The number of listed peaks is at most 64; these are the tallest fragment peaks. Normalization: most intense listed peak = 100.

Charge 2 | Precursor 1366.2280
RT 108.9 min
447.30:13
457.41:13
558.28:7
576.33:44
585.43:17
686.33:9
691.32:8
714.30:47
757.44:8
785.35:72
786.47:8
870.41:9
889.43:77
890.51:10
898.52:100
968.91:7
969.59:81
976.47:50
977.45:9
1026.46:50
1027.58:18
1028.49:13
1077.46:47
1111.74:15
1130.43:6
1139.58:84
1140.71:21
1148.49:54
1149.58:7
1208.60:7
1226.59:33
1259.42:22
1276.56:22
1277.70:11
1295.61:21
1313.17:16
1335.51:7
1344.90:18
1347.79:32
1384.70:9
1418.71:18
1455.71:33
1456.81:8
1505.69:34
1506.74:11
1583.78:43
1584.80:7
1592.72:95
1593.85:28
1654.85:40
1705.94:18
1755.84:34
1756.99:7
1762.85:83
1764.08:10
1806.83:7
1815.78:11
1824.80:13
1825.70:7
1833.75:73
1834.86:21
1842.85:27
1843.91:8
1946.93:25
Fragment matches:
* 447.30 = y2 +AK[TMT6plex]
* 576.33 = y3 +E
* 691.32 = y4 +D
* 889.43 = y6 +PT
* 976.47 = y7 +S
* 1077.46 = y8 +T
* 1148.49 = y9 +A
* 1276.56 = y10 +Q
* 1347.79 = y11 +A
* 1418.71 = y12 +A
* 1505.69 = y13 +S
* 1592.72 = y14 +S
* 1705.94 = y15 +I
* 1762.85 = y16 +G
* 1833.75 = y17 +A
* 1946.93 = y18 +I
* 457.41 = b2 +[TMT6plex]-QV
* 585.43 = b3 +Q
* 714.30 = b4 +E
* 785.35 = b5 +A
* 898.52 = b6 +I
* 969.59 = b7 +A
* 1026.46 = b8 +G
* 1139.58 = b9 +I
* 1226.59 = b10 +S
* 1384.70 = b12 +SA
* 1455.71 = b13 +A
* 1583.78 = b14 +Q
* 1654.85 = b15 +A
* 1755.84 = b16 +T
* 1842.85 = b17 +S
* 558.28 = y3-H2O
* 1130.43 = y9-H2O
* 1815.78 = y17-H2O
* 1208.60 = b10-H2O
* 1295.61 = b11-H2O
* 1824.80 = b17-H2O
* 686.33 = a4
* 757.44 = a5
* 870.41 = a6
* 786.47 = b5 iso1
* 890.51 = y6 iso1
* 977.45 = y7 iso1
* 1027.58 = b8 iso1
* 1140.71 = b9 iso1
* 1149.58 = y9 iso1
* 1277.70 = y10 iso1
* 1456.81 = b13 iso1
* 1506.74 = y13 iso1
* 1584.80 = b14 iso1
* 1593.85 = y14 iso1
* 1756.99 = b16 iso1
* 1825.70 = b17-H2O iso1
* 1834.86 = y17 iso1
* 1843.91 = b17 iso1
Best hit: [TMT6plex]-QVQEAIAGISSAAQATSPTDEAK[TMT6plex] (99%)
Precursor mass error: -1.0 ppm; Explained intensity: 94%; Bond coverage: 19 of 22; Protein match: Catenin alpha-2 (Ctnna2, Q61301); Position in protein: 246-268; Precursor neutral mass: 2730.441 Da; Residues the ladder does not order: Q1-V2, P18-T19, A22-K23

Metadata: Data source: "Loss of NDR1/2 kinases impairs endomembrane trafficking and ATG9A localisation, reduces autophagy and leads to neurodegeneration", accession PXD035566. Sample species: Mus musculus. Protein digestion was performed with trypsin. MS/MS on Orbitrap Eclipse, fragmentation by CID. The fragment scans are low resolution (about ±0.5 m/z).